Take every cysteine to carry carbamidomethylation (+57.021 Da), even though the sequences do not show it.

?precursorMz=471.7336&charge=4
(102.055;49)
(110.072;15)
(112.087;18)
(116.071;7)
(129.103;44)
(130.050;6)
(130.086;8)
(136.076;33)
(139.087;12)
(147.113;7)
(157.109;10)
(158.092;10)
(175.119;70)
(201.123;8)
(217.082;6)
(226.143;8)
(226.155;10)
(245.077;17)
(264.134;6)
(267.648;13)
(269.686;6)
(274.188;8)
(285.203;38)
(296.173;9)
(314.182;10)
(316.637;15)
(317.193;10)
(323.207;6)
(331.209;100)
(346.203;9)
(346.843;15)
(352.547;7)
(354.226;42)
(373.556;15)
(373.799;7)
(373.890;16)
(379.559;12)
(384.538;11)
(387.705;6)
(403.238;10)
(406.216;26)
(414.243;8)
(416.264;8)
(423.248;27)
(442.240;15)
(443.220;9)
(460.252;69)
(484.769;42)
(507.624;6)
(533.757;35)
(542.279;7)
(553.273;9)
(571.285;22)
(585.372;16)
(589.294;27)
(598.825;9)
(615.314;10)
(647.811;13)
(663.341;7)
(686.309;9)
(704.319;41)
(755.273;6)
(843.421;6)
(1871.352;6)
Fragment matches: no ion series assigned
Assignment: none found

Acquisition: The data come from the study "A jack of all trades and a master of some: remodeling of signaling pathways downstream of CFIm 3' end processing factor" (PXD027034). Species sampled: Homo sapiens. The sample: material: cultured cells (cell line). Instrument used: Q Exactive HF.